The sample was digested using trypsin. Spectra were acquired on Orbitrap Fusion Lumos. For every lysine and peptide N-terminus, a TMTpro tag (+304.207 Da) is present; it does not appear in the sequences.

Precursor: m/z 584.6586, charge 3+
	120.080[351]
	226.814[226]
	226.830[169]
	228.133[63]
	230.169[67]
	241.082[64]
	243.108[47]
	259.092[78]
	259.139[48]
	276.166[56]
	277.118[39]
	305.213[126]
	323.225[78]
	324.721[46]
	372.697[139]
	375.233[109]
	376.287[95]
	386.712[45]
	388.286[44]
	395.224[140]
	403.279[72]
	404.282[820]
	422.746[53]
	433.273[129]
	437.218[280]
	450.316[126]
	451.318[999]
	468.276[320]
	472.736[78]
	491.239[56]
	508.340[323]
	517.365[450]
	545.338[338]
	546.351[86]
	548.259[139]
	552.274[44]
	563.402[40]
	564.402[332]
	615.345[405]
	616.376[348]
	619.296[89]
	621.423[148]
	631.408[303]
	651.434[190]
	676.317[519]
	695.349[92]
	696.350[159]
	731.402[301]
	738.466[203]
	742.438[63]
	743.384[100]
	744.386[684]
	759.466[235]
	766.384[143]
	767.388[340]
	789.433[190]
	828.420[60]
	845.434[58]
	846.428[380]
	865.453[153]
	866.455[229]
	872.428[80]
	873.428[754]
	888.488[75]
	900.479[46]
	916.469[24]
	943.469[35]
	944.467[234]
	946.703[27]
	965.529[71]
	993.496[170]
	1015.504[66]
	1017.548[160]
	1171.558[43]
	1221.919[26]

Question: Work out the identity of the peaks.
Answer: {"120.080": "imm. F", "259.139": "y2-NH3", "276.166": "y2", "305.213": "tag ion", "375.233": "y3", "376.287": "a1", "404.282": "b1", "517.365": "b2", "545.338": "y5", "552.274": "y10-H2O++", "616.376": "y6", "631.408": "b3", "731.402": "y7", "742.438": "b4-NH3", "759.466": "b4", "828.420": "y8-H2O", "846.428": "y8", "993.496": "y9"}

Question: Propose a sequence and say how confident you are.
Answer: VLNQFDDAGIVTR, very strong